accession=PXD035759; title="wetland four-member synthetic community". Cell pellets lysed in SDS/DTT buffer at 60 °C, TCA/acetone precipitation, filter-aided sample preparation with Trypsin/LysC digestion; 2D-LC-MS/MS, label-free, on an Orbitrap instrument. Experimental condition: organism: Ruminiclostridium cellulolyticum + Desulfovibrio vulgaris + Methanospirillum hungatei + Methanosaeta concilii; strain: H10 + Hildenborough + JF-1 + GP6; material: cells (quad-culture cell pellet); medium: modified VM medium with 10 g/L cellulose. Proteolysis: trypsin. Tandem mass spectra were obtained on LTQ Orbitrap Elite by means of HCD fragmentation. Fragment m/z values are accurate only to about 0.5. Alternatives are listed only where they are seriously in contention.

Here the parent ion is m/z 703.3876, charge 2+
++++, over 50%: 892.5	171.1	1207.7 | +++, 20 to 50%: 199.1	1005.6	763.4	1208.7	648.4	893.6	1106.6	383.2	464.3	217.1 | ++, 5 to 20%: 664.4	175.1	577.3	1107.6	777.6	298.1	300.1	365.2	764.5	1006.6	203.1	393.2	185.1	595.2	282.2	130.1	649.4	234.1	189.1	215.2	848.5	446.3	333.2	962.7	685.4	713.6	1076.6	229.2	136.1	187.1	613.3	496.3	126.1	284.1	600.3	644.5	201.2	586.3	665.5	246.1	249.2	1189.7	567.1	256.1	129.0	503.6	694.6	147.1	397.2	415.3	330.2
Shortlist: {"VVTTIEDAIAFAR": "99%"}
Modifications: none; Error: -0.4 ppm; Intensity explained: 68%; Bond coverage: 11 of 12; Measured neutral mass: 1404.761 Da; Order not shown by the fragments: none
Fragment annotation: 892.5 [y8]; 171.1 [a2]; 1207.7 [y11]; 199.1 [b2]; 1005.6 [y9]; 763.4 [y7]; 1208.7 [y11 M+1]; 648.4 [y6]; 893.6 [y8 M+1]; 1106.6 [y10]; 383.2 [b4-H2O]; 464.3 [y4]; 175.1 [y1]; 577.3 [y5]; 1107.6 [y10 M+1]; 300.1 [b3]; 764.5 [y7 M+1]; 1006.6 [y9 M+1]; 393.2 [y3]; 282.2 [b3-H2O]; 649.4 [y6 M+1]; 446.3 [y4-H2O]; 229.2 [y2-NH3]; 496.3 [b5-H2O]; 246.1 [y2]; 1189.7 [y11-H2O]; 694.6 [prec-H2O(2+)]